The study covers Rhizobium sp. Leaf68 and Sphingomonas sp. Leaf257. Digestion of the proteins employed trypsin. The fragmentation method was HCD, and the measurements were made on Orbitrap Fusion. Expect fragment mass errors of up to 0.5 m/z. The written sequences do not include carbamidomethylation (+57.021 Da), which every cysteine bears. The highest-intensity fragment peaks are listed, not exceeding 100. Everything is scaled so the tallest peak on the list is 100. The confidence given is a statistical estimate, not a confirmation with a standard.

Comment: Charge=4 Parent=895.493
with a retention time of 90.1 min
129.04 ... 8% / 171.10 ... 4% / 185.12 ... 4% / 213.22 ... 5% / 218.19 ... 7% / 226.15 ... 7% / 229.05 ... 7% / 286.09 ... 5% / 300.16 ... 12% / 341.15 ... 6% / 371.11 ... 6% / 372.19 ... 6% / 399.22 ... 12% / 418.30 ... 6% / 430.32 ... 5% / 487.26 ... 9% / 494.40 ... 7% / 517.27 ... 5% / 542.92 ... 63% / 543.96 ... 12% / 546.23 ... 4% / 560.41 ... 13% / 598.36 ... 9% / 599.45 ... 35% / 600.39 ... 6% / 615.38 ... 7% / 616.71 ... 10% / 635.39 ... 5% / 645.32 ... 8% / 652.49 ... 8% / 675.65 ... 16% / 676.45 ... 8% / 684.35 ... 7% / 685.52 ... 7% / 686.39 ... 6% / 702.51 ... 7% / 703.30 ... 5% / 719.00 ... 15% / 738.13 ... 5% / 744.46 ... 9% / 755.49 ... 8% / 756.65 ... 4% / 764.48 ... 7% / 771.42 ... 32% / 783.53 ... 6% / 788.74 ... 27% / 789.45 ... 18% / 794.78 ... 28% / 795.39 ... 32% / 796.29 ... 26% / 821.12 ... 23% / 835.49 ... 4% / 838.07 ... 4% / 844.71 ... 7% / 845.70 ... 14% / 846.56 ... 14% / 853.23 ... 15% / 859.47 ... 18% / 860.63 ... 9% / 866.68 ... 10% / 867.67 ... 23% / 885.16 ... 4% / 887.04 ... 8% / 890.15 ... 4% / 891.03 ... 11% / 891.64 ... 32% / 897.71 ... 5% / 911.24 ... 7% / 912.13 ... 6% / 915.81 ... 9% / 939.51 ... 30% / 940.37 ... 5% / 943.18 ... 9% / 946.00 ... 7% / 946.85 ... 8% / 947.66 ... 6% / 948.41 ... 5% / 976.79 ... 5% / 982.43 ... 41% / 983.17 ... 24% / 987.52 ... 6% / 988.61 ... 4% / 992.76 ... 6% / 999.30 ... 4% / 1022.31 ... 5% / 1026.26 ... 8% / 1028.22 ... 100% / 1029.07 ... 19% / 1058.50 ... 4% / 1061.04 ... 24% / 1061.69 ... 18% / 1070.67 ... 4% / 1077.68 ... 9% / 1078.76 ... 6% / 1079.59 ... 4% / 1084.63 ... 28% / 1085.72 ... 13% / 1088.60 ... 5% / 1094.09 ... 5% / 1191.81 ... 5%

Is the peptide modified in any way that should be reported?
Nope.

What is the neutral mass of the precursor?
From (m/z − 1.00728) × 4 we get 3577.943 Da.

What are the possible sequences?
{"LGEVVHEAFHIATSGRPGPVVIDIPKDVQVATAR": "99%"}

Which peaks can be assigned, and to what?
1028.22 -> b20^2 or y29^3, 542.92 -> y10^2, 982.43 -> b9 or y28^3, 599.45 -> y11^2, 939.51 -> y27^3, 1084.63 -> y10, 1061.04 -> y30^3, 821.12 -> y24^3, 859.47 -> y8, 719.00 -> b21^3, 853.23 -> b16^2, 560.41 -> b10^2, 1085.72 -> y10 isotope, 300.16 -> b3, 399.22 -> b4, 891.03 -> p-H2O^4, 866.68 -> y25^3, 915.81 -> y26^3, 1077.68 -> b21^2, 860.63 -> y8 isotope, 744.46 -> y7, 652.49 -> b12^2, 645.32 -> y6, 764.48 -> b7, 987.52 -> y9, 635.39 -> b6, 1191.81 -> b23^2, 517.27 -> y5, 171.10 -> b2, 835.49 -> b8, 988.61 -> y9 isotope

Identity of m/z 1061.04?
At m/z 1061.04 the ion is y30^3, which denotes the last 30 residues (VHEAFHIATSGRPGPVVIDIPKDVQVATAR), charge 3+.

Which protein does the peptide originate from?
Acetolactate synthase (SB4_18280, A0A147IJU3, Sphingomonas sanguinis), residues 138 to 171 (shared; other genes: 4).